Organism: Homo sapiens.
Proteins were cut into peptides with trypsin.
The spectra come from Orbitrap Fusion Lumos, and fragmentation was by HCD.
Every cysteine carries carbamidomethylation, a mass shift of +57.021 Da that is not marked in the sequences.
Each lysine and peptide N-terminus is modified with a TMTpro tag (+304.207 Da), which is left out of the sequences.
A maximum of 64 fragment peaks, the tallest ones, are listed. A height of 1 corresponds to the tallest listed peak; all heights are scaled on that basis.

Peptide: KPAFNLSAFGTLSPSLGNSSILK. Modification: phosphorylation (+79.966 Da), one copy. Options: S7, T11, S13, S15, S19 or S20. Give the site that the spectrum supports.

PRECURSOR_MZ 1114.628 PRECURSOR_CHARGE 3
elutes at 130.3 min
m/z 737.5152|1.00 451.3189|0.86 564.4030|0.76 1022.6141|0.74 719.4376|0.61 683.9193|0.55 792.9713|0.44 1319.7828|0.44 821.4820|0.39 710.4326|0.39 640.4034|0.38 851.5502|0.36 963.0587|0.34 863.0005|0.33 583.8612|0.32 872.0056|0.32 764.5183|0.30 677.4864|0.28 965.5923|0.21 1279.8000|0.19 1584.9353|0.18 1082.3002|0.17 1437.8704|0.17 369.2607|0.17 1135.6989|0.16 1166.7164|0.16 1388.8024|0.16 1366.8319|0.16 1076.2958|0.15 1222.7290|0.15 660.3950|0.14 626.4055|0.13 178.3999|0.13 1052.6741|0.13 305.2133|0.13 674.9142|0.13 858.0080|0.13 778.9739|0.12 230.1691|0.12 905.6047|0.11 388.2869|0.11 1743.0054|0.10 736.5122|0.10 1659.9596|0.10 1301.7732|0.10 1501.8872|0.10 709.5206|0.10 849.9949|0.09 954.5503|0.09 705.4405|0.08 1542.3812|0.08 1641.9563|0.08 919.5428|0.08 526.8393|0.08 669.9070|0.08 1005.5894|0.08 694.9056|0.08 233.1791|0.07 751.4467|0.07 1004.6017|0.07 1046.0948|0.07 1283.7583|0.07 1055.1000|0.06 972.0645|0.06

Modified at S13: KPAFNLSAFGTLS[+79.9663]PSLGNSSILK. Agreement with b11 2+ at 872.0056 and b11 at 1743.0054 is found for S13 but not for T11. Take y10 2+ at 660.3950, y9 at 1222.7290 and y10 at 1319.7828: this evidence fits S13 and not S15. Localization to S13 is in line with b7 2+ at 683.9193, b8 2+ at 719.4376 and b9 2+ at 792.9713; localization to S7 is not.

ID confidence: very high
Identified fragments: 451.3189 is y1, 564.4030 is y2, 677.4864 is y3, 764.5183 is y4, 851.5502 is y5, 965.5923 is y6, 1022.6141 is y7, 1135.6989 is y8, 1222.7290 is y9, 1319.7828 is y10, 660.3950 is y10 2+, 737.5152 is b1, 369.2607 is b1 2+, 905.6047 is b3, 1052.6741 is b4, 526.8393 is b4 2+, 1166.7164 is b5, 583.8612 is b5 2+, 1279.8000 is b6, 640.4034 is b6 2+, 1366.8319 is b7, 683.9193 is b7 2+, 1437.8704 is b8, 719.4376 is b8 2+, 1584.9353 is b9, 792.9713 is b9 2+, 1641.9563 is b10, 821.4820 is b10 2+, 1743.0054 is b11, 872.0056 is b11 2+, 1004.6017 is y7-H2O, 1005.5894 is y7-NH3, 1301.7732 is y10-H2O, 1388.8024 is y11-H3PO4, 694.9056 is y11-H3PO4 2+, 1501.8872 is y12-H3PO4, 751.4467 is y12-H3PO4 2+, 1659.9596 is y14-H3PO4, 674.9142 is b7-H2O 2+, 710.4326 is b8-H2O 2+, 863.0005 is b11-H2O 2+, 919.5428 is b12-H2O 2+, 963.0587 is b13-H3PO4 2+, 1055.1000 is b15-H3PO4 2+, 709.5206 is a1, 305.2133 is tag ion